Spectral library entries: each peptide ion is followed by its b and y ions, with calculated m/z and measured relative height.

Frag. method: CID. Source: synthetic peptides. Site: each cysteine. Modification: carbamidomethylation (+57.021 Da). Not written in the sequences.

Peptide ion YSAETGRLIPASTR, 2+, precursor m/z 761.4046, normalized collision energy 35
* 251.103 ... 2 b2
* 276.167 ... 2 y2
* 322.140 ... 2 b3
* 363.199 ... 2 y3
* 434.236 ... 4 y4
* 451.182 ... 4 b4
* 457.283 ... 3 y8^2
* 485.793 ... 5 y9^2
* 496.264 ... 4 b9^2
* 531.289 ... 100 y5
* 536.317 ... 82 y10^2
* 552.230 ... 1 b5
* 580.309 ... 1 b11^2
* 600.838 ... 3 y11^2
* 609.251 ... 2 b6
* 636.357 ... 7 y12^2
* 644.373 ... 26 y6
* 674.349 ... 1 b13^2
* 679.873 ... 5 y13^2
* 757.457 ... 4 y7
* 765.353 ... 7 b7
* 878.437 ... 14 b8
* 970.579 ... 3 y9
* 991.521 ... 90 b9
* 1159.611 ... 13 b11
* 1246.643 ... 10 b12
* 1347.690 ... 14 b13

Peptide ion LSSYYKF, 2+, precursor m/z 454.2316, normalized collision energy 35
* 166.086 ... 20 y1
* 201.123 ... 37 b2
* 288.155 ... 1 b3
* 294.181 ... 4 y2
* 354.174 ... 6 y5^2
* 371.692 ... 21 b6^2
* 397.690 ... 4 y6^2
* 457.245 ... 2 y3
* 614.282 ... 8 b5
* 620.308 ... 15 y4
* 707.340 ... 100 y5
* 742.377 ... 28 b6
* 794.372 ... 20 y6

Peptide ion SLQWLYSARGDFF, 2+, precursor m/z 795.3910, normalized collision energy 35
* 313.155 ... 14 y2
* 329.182 ... 8 b3
* 428.182 ... 3 y3
* 485.203 ... 6 y4
* 515.261 ... 15 b4
* 553.293 ... 2 b9^2
* 628.345 ... 34 b5
* 631.304 ... 6 y10^2
* 639.317 ... 16 b11^2
* 641.304 ... 31 y5
* 695.333 ... 27 y11^2
* 712.341 ... 84 y6
* 751.875 ... 2 y12^2
* 799.373 ... 2 y7
* 878.441 ... 10 b7
* 949.478 ... 10 b8
* 962.437 ... 100 y8
* 1075.521 ... 30 y9
* 1105.579 ... 51 b9
* 1162.600 ... 4 b10
* 1261.600 ... 28 y10
* 1277.627 ... 38 b11
* 1389.659 ... 2 y11
* 1424.696 ... 4 b12

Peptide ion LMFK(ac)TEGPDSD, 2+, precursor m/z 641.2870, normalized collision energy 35
* 221.077 ... 4 y2
* 245.132 ... 9 b2
* 336.104 ... 3 y3
* 392.200 ... 6 b3
* 396.702 ... 11 b6^2
* 425.212 ... 5 b7^2
* 433.157 ... 12 y4
* 473.739 ... 3 b8^2
* 490.178 ... 62 y5
* 519.225 ... 7 y9^2
* 531.252 ... 5 b9^2
* 562.306 ... 96 b4
* 574.768 ... 50 b10^2
* 584.745 ... 12 y10^2
* 619.221 ... 81 y6
* 663.353 ... 20 b5
* 720.268 ... 100 y7
* 792.396 ... 67 b6
* 849.417 ... 12 b7
* 890.374 ... 12 y8
* 946.470 ... 2 b8
* 1037.442 ... 10 y9
* 1061.497 ... 9 b9
* 1148.529 ... 4 b10
* 1168.483 ... 1 y10

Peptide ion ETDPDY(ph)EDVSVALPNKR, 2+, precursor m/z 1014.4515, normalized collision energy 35
* 514.310 ... 19 y4
* 627.394 ... 9 y5
* 698.431 ... 14 y6
* 735.853 ... 19 y12^2
* 793.367 ... 3 y13^2
* 797.499 ... 6 y7
* 841.893 ... 100 y14^2
* 884.531 ... 20 y8
* 899.406 ... 13 y15^2
* 927.396 ... 2 b16^2
* 930.276 ... 2 b7
* 949.930 ... 14 y16^2
* 983.600 ... 19 y9
* 1045.303 ... 2 b8
* 1098.627 ... 4 y10
* 1144.372 ... 2 b9
* 1227.669 ... 2 y11
* 1330.472 ... 2 b11
* 1401.509 ... 2 b12
* 1470.699 ... 3 y12
* 1514.593 ... 6 b13
* 1853.784 ... 1 b16

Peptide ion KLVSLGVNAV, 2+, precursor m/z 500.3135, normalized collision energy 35
* 189.123 ... 6 y2
* 242.186 ... 6 b2
* 271.189 ... 1 b5^2
* 303.166 ... 19 y3
* 341.255 ... 42 b3
* 402.235 ... 5 y4
* 406.255 ... 12 b8^2
* 428.287 ... 19 b4
* 441.774 ... 100 b9^2
* 459.256 ... 24 y5
* 541.371 ... 36 b5
* 572.340 ... 16 y6
* 598.392 ... 5 b6
* 659.372 ... 44 y7
* 697.461 ... 46 b7
* 758.441 ... 6 y8
* 811.504 ... 18 b8
* 882.541 ... 31 b9

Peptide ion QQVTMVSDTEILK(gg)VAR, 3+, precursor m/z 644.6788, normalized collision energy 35
* 246.156 ... 15 y2
* 257.124 ... 3 b2
* 294.185 ... 4 y4^2
* 345.224 ... 27 y3
* 350.727 ... 10 y5^2
* 356.193 ... 9 b3
* 407.269 ... 9 y6^2
* 457.241 ... 6 b4
* 471.790 ... 5 y7^2
* 522.314 ... 18 y8^2
* 579.828 ... 15 y9^2
* 587.362 ... 42 y4
* 588.281 ... 22 b5
* 623.344 ... 100 y10^2
* 672.878 ... 65 y11^2
* 687.349 ... 11 b6
* 700.446 ... 27 y5
* 738.398 ... 31 y12^2
* 774.381 ... 7 b7
* 788.922 ... 83 y13^2
* 794.406 ... 3 b13^2
* 813.531 ... 22 y6
* 838.456 ... 31 y14^2
* 843.940 ... 6 b14^2
* 879.459 ... 4 b15^2
* 889.408 ... 3 b8
* 902.485 ... 7 y15^2
* 942.573 ... 5 y7
* 990.456 ... 4 b9
* 1043.621 ... 3 y8
* 1119.499 ... 3 b10
* 1232.583 ... 4 b11
* 1245.680 ... 2 y10
* 1345.667 ... 2 b12

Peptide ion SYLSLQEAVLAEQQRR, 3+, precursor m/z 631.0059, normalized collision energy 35
* 251.103 ... 9 b2
* 364.187 ... 4 b3
* 451.219 ... 2 b4
* 600.328 ... 3 y10^2
* 664.357 ... 11 y11^2
* 720.900 ... 10 y12^2
* 764.416 ... 56 y13^2
* 821.404 ... 100 b7

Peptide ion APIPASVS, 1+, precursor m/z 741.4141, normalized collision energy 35
* 282.181 ... 3 b3
* 292.150 ... 2 y3
* 379.234 ... 5 b4
* 450.271 ... 6 b5
* 460.240 ... 100 y5
* 537.303 ... 4 b6
* 573.324 ... 6 y6
* 636.372 ... 42 b7
* 670.377 ... 3 y7

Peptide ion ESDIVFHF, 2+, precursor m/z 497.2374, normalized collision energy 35
* 166.086 ... 9 y1
* 217.082 ... 2 b2
* 303.145 ... 7 y2
* 331.687 ... 2 y5^2
* 332.109 ... 3 b3
* 389.200 ... 1 y6^2
* 414.698 ... 9 b7^2
* 445.193 ... 3 b4
* 450.214 ... 50 y3
* 544.261 ... 3 b5
* 549.282 ... 100 y4
* 662.366 ... 6 y5
* 777.393 ... 3 y6
* 828.389 ... 10 b7

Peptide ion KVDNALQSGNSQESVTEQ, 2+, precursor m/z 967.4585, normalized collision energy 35
* 343.198 ... 2 b3
* 377.167 ... 26 y3
* 457.241 ... 2 b4
* 476.235 ... 5 y4
* 528.278 ... 13 b5
* 563.267 ... 14 y5
* 621.807 ... 2 b12^2
* 641.362 ... 47 b6
* 686.329 ... 2 b13^2
* 692.310 ... 10 y6
* 769.420 ... 86 b7
* 779.379 ... 11 b15^2
* 820.368 ... 20 y7
* 829.903 ... 18 b16^2
* 856.452 ... 32 b8
* 894.424 ... 86 b17^2
* 907.400 ... 16 y8
* 913.474 ... 10 b9
* 1021.443 ... 4 y9
* 1027.517 ... 27 b10
* 1078.465 ... 24 y10
* 1114.549 ... 14 b11
* 1165.497 ... 71 y11
* 1242.607 ... 26 b12
* 1293.555 ... 45 y12
* 1371.650 ... 36 b13
* 1406.639 ... 19 y13
* 1458.682 ... 14 b14
* 1477.677 ... 6 y14
* 1557.750 ... 100 b15
* 1591.719 ... 4 y15
* 1658.798 ... 21 b16
* 1706.746 ... 5 y16
* 1787.841 ... 3 b17

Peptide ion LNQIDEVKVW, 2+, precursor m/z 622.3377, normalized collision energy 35
* 205.097 ... 25 y1
* 228.134 ... 10 b2
* 304.166 ... 29 y2
* 356.193 ... 27 b3
* 432.261 ... 53 y3
* 444.745 ... 1 y7^2
* 469.277 ... 29 b4
* 470.759 ... 6 b8^2
* 508.774 ... 21 y8^2
* 520.293 ... 14 b9^2
* 531.329 ... 17 y4
* 565.796 ... 9 y9^2
* 584.304 ... 17 b5
* 660.372 ... 14 y5
* 713.346 ... 10 b6
* 775.398 ... 75 y6
* 812.415 ... 42 b7
* 888.483 ... 38 y7
* 940.510 ... 35 b8
* 1016.541 ... 20 y8
* 1039.578 ... 100 b9
* 1130.584 ... 2 y9